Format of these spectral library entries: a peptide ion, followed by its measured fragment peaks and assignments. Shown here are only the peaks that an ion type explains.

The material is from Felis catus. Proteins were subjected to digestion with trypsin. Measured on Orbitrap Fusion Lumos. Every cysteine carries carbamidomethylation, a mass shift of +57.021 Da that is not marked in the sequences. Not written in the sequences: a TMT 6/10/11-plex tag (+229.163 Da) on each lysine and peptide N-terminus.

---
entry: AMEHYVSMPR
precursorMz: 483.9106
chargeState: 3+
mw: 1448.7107
mz: [110.071, 136.075, 175.118, 230.169, 255.144, 272.173, 301.206, 349.677, 431.209, 432.246, 490.242, 515.253, 533.293, 561.288, 589.310, 670.352, 698.346, 752.372]
h: [77, 51, 11, 86, 34, 7, 13, 57, 6, 22, 47, 7, 23, 100, 59, 9, 33, 51]
label: ["imm. H", "imm. Y", "y1", "intact tag", "y2-NH3", "y2", "b1", "b4++", "b5++", "b2", "y4", "b7-H2O++", "a3", "b3", "y5", "a4", "b4", "y6"]
Estimated probability: 99%

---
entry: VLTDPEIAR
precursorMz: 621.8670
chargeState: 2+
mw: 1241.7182
mz: [158.092, 175.118, 227.102, 229.129, 230.170, 246.156, 301.243, 329.238, 340.186, 342.211, 359.239, 411.222, 442.322, 525.360, 543.369, 567.320, 568.308, 585.334, 612.861, 640.386, 658.396, 700.361, 755.446, 801.408, 884.490, 914.491, 997.577, 1068.605]
h: [1, 12, 3, 3, 14, 1, 7, 11, 3, 2, 8, 2, 6, 1, 4, 1, 4, 100, 1, 2, 73, 1, 1, 2, 16, 7, 3, 2]
label: ["y1-NH3", "y1", "int. PE", "y2-NH3", "intact tag", "y2", "a1", "b1", "int. PEI", "y3-NH3", "y3", "int. PEIA", "b2", "b3-H2O", "b3", "y5-H2O", "y5-NH3", "y5", "parent-H2O++", "b4-H2O", "b4", "y6", "b5", "y7", "b6", "y8", "b7", "b8"]
Estimated probability: 99%